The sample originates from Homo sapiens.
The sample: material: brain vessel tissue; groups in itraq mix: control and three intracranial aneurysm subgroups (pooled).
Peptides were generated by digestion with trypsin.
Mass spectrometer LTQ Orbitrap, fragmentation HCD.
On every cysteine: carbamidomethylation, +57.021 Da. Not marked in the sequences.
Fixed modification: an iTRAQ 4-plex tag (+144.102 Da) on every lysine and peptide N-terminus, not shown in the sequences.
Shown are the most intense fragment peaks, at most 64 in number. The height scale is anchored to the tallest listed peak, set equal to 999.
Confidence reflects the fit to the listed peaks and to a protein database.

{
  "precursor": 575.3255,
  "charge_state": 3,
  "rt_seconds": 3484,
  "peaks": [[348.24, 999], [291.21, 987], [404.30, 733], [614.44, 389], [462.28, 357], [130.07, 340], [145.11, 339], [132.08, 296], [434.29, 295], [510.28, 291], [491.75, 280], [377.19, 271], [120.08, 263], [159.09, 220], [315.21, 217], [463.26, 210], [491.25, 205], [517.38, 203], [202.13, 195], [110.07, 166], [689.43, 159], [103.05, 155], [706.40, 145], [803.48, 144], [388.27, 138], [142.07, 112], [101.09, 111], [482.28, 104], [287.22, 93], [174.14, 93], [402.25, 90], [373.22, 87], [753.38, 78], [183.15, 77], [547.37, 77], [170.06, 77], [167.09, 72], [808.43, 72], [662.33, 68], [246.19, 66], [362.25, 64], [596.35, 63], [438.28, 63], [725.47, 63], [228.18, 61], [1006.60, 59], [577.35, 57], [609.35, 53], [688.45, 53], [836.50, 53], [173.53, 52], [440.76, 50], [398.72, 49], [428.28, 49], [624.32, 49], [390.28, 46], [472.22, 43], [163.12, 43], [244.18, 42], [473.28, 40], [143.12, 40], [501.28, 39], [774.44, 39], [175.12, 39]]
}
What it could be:
- VEHWGLDEPLLK | confident, 99%
Monoisotopic mass: 1722.9548 Da
Cleavages seen: 9 of 11
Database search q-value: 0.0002
Measured neutral mass: 1722.955 Da
Fragment annotation:
imm(H): 110.07
cleaved tag: 145.11
imm(W): 159.09
b1+: 244.18
y1+: 291.21
b2+: 373.22
b5++: 377.19
y2+: 404.30
internal WGLD: 472.22
a3+: 482.28
b7++: 491.25
b3+: 510.28
y3+: 517.38
y4+: 614.44
y5-H2O+: 725.47
b5+: 753.38